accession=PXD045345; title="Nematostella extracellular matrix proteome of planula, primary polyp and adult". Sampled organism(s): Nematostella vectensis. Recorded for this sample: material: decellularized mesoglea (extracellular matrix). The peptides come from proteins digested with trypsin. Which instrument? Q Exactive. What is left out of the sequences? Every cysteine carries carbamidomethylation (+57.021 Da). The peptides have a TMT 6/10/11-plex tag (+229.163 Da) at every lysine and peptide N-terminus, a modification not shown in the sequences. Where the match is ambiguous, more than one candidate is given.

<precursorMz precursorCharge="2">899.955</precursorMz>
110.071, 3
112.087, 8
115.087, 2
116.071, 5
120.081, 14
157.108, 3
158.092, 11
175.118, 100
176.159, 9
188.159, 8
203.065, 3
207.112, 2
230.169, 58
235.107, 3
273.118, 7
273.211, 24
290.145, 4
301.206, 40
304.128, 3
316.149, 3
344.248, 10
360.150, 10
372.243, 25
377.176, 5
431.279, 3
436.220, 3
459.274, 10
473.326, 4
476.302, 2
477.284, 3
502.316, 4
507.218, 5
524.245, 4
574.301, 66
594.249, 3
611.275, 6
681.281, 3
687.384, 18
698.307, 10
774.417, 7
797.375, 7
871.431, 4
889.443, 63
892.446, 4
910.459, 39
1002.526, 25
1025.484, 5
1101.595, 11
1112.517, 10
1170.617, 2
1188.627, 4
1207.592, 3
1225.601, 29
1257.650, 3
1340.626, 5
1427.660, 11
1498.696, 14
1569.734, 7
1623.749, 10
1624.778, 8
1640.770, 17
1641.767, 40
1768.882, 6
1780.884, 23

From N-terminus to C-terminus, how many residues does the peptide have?
The peptide is 15 residues long.

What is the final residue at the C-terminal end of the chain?
R, arginine.

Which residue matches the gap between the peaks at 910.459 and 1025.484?
The distance between the peaks is 115.025, which fits the residue mass of aspartate (D), 115.027.

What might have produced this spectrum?
AASDLSDIVSSFSDR, 99%

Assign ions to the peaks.
ion	m/z
y1	175.118
y2	290.145
y3	377.176
y4	524.245
y5	611.275
y6	698.307
y7	797.375
y8	910.459
y9	1025.484
y10	1112.517
y11	1225.601
y12	1340.626
y13	1427.660
y14	1498.696
b1	301.206
b2	372.243
b3	459.274
b4	574.301
b5	687.384
b6	774.417
b7	889.443
b8	1002.526
b9	1101.595
b10	1188.627
b14	1624.778
y1-18	157.108
y1-17	158.092
y2-17	273.118
y3-17	360.150
y4-17	507.218
y5-17	594.249
y6-17	681.281
y8-18	892.446
y11-18	1207.592
b7-18	871.431
b10-18	1170.617
b11-18	1257.650
a1	273.211
a2	344.248
a3	431.279
int SD	203.065
int SF-28	207.112
int SF	235.107
int SDL	316.149
immonium R-17	112.087
immonium F	120.081
cleaved tag	230.169